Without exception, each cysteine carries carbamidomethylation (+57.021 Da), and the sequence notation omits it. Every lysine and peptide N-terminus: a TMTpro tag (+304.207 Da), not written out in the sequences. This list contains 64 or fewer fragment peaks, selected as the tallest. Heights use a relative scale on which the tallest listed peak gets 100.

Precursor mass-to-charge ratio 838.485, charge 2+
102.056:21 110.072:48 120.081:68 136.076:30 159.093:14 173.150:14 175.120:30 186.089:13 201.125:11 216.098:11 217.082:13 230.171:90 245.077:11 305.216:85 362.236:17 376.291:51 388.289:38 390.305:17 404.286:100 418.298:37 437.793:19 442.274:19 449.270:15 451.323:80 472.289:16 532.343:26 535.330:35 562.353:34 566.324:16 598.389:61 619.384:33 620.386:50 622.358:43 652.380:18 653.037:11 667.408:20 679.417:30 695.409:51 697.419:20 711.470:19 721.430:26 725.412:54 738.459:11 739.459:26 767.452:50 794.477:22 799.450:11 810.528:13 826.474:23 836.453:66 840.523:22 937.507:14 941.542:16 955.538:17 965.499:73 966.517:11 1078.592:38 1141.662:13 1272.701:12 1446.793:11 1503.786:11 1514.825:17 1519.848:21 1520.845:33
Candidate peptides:
1. VMSVDEIFK [very high, 99%]
Elemental formula: C64[13C]14H128N12[15N]4O21S
Monoisotopic mass: 1674.9512 Da
Explained intensity: 43%
Bonds covered: 8 of 8
Protein match: E3 ubiquitin-protein ligase UHRF2 (Uhrf2, Q7TMI3)
Position in protein: 300-308
Residues the ladder does not order: none
Fragment assignments:
451.323 → y_1
598.389 → y_2
711.470 → y_3
840.523 → y_4
955.538 → y_5
1141.662 → y_7
1272.701 → y_8
404.286 → b_1
535.330 → b_2
622.358 → b_3
721.430 → b_4
836.453 → b_5
965.499 → b_6
1078.592 → b_7
376.291 → a_1
937.507 → a_6
102.056 → E immonium
120.081 → F immonium
305.216 → tag ion

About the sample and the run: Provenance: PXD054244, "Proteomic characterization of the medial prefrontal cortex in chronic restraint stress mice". Source organism: Mus musculus. Sample details: material: medial prefrontal cortex. enzyme=trypsin. These spectra were measured on Orbitrap Fusion Lumos.